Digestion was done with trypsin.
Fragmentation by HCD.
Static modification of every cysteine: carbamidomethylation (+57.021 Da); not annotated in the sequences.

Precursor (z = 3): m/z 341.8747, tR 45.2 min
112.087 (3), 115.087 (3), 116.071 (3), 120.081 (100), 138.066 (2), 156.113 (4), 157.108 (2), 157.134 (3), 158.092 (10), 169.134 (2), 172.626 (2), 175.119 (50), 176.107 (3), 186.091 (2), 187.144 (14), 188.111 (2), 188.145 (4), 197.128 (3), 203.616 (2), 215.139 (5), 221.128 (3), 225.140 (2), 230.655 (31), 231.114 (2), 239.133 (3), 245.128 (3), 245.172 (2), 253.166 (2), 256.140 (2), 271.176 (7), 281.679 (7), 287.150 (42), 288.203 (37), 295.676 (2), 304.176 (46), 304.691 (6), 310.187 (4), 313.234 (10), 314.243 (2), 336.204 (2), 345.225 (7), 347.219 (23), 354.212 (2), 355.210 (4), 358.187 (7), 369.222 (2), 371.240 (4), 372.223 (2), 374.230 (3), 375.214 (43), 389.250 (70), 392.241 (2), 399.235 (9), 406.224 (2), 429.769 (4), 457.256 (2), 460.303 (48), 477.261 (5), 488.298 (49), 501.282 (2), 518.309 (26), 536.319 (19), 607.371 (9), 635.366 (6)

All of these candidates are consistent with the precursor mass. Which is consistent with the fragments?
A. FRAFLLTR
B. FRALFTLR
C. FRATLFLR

B, sequence FRALFTLR. Compare the matched b and y ions: 6 for A, 9 for B and 5 for C.

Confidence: 0.99
Ion assignments:
ion	m/z
y(1) +R	175.119
y(2) +L	288.203
y(3) +T	389.250
y(4) +F	536.319
b(2) +FR	304.176
b(3) +A	375.214
b(3)^2+	188.111
b(4) +L	488.298
b(5) +F	635.366
y(1)-H2O	157.108
y(1)-NH3	158.092
y(2)-NH3	271.176
y(3)-H2O	371.240
y(3)-NH3	372.223
y(4)-H2O	518.309
y(7)-H2O^2+	429.769
b(2)-NH3	287.150
b(3)-NH3	358.187
a(3)	347.219
a(4)	460.303
a(5)	607.371
TL-CO internal	187.144
TL-H2O internal	197.128
TL internal	215.139
imm(R-NH3)	112.087
imm(F)	120.081